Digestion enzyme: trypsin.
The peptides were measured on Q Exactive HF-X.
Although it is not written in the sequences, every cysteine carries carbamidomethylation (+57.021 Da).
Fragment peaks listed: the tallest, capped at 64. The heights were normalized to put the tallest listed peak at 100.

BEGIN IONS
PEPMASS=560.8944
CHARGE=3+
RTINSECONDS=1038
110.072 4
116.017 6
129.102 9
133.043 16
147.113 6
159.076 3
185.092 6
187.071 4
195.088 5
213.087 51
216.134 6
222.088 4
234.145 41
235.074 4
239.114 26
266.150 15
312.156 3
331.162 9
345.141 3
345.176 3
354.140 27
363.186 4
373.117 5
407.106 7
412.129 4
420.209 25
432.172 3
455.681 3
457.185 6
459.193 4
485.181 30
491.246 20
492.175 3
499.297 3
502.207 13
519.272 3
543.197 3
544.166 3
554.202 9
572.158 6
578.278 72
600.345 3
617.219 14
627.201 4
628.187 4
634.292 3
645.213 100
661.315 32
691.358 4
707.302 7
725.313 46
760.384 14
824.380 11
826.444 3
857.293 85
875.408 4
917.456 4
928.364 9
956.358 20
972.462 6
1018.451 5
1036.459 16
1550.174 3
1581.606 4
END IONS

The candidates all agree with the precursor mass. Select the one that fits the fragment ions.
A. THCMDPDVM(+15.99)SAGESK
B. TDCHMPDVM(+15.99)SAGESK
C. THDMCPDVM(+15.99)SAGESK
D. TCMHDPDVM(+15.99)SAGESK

THDMCPDVM(+15.99)SAGESK, option C.

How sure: 99%
Matched peaks: imm. H = 110.07, y1-H2O+ = 129.10, imm. C(cam) = 133.04, y1+ = 147.11, internal SA = 159.08, internal PD-CO = 185.09, internal GE = 187.07, internal PD = 213.09, y2-H2O+ = 216.13, y2+ = 234.15, internal M(+15.99)S = 235.07, b2+ = 239.11, internal PDV = 312.16, internal SAGE = 345.14, y3-H2O+ = 345.18, b3+ = 354.14, y3+ = 363.19, internal CPD = 373.12, internal DMC = 407.11, y4+ = 420.21, a4+ = 457.19, internal PDVM(+15.99) = 459.19, b4+ = 485.18, y5+ = 491.25, b9-H2O++ = 543.20, internal HDMC = 544.17, y6+ = 578.28, a5+ = 617.22, b5-H2O+ = 627.20, b5+ = 645.21, y7-CH4SO+ = 661.32, y7-H2O+ = 707.30, y7+ = 725.31, y8-CH4SO+ = 760.38, y8+ = 824.38, b7+ = 857.29, y9-CH4SO+ = 875.41, a8+ = 928.36, b8+ = 956.36, y10-CH4SO+ = 972.46, y10-H2O+ = 1018.45, y10+ = 1036.46